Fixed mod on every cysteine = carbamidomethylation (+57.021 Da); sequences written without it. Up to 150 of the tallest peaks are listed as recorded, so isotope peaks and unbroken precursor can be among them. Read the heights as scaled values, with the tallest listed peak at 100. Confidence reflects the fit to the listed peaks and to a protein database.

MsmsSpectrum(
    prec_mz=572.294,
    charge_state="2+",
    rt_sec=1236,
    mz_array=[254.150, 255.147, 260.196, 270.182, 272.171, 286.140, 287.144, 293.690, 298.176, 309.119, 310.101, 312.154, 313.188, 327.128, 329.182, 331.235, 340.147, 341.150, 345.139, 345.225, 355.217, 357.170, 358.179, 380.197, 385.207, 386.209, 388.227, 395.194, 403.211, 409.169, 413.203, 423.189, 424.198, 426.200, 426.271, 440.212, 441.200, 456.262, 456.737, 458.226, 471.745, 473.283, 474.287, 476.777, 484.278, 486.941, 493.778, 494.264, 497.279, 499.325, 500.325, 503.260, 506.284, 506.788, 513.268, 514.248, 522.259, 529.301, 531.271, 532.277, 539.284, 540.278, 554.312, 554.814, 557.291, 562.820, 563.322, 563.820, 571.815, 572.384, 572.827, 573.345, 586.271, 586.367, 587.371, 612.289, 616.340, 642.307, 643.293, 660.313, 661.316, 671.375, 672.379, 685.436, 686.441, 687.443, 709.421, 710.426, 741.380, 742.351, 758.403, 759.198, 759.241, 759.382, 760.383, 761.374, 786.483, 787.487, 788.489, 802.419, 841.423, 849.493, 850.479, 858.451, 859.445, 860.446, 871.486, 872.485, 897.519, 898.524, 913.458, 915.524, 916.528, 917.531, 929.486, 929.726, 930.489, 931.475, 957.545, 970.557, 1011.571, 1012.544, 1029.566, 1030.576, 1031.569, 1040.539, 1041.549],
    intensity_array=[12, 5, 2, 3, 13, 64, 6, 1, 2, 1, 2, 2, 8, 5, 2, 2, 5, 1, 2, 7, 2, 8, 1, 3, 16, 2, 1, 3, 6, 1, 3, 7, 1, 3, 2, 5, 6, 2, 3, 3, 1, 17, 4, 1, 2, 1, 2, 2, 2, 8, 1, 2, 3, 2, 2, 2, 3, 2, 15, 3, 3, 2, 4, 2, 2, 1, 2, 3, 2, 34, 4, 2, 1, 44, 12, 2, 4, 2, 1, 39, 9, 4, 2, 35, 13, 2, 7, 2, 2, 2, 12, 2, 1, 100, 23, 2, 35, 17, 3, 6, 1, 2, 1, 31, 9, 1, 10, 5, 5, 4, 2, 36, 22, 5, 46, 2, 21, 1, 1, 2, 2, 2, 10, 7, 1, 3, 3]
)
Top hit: DVAVVEQMPR
Match probability: 0.99
Chemical formula: C48H82N14O16S
Monoisotopic mass: 1142.5754 Da
Share of listed intensity explained: 43%
Cleavages seen: 7 of 9
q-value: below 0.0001
Protein: Translation initiation factor IF-3 (infC, Q1DES4)
Organism: Myxococcus xanthus
Neutral mass: 1142.573 Da
Interpreted peaks: 255.147 = y2-NH3 | 270.182 = int(VAV) | 272.171 = y2 | 286.140 = b3 | 287.144 = b3 iso1 | 380.197 = y6²⁺ | 385.207 = b4 | 386.209 = b4 iso1 | 403.211 = y3 | 456.737 = y8-NH3²⁺ | 484.278 = b5 | 514.248 = y4-NH3 | 531.271 = y4 | 532.277 = y4 iso1 | 642.307 = y5-H2O | 643.293 = y5-NH3 | 660.313 = y5 | 661.316 = y5 iso1 | 741.380 = b7 | 742.351 = y6-NH3 | 759.382 = y6 | 760.383 = y6 iso1 | 841.423 = y7-NH3 | 858.451 = y7 | 929.486 = y8 | 930.489 = y8 iso1
Probable second peptide in the scan: LNETVIQVAR [z=2] - 345.225 = y3 | 458.226 = b4 | 473.283 = y4 | 557.291 = b5 | 586.367 = y5 | 685.436 = y6 | 786.483 = y7 | 915.524 = y8 | 1029.566 = y9

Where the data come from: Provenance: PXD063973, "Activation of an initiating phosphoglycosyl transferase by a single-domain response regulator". The sample derives from Myxococcus xanthus DK 1622. Sample details: strain: DK1622 background; material: cells. Protein digestion was performed with trypsin. Spectra were acquired by HCD fragmentation; the instrument was Orbitrap Exploris 480.